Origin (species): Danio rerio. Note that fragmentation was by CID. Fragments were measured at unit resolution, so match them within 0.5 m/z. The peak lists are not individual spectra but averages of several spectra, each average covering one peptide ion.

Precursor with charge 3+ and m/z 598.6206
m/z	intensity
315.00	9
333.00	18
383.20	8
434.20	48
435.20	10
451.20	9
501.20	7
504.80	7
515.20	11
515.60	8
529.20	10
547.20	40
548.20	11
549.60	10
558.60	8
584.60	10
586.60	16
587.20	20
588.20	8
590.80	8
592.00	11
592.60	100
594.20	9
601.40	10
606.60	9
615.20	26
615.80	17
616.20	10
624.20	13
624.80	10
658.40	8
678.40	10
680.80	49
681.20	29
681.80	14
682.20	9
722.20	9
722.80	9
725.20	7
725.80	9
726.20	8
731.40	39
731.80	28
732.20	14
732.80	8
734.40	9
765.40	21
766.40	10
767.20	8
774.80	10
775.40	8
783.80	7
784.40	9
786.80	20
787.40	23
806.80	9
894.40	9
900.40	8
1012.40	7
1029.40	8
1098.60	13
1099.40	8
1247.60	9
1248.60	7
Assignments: 592.60 [precursor-18^3]; 680.80 [b12^2]; 434.20 [y4]; 547.20 [y5]; 731.40 [b13^2]; 787.40 [b7]; 765.40 [y7]; 786.80 [b14-18^2]; 333.00 [y3]; 624.20 [b11^2 or y11-18^2]; 515.20 [b9^2]; 548.20 [y5 isotope]; 766.40 [y7 isotope]; 678.40 [y6]; 435.20 [y4 isotope]; 529.20 [b5]; 894.40 [y8]; 1247.60 [b11]; 734.40 [y13^2]; 451.20 [b8^2]; 1029.40 [b9]; 658.40 [b6]; 558.60 [b10^2]; 383.20 [y7^2]; 900.40 [b8]; 1012.40 [b9-17]; 501.20 [a5]; 1248.60 [b11 isotope]; 783.80 [y14^2]
Interpretation: LNVSDEELESMLTEGK (almost certain)
Modified residues: none
Elemental formula: C74H124N18O31S
Theoretical neutral mass: 1792.8401 Da
Bond coverage: 11 of 15
Order taken from the database: L1-N2, S4-D5, E14-K16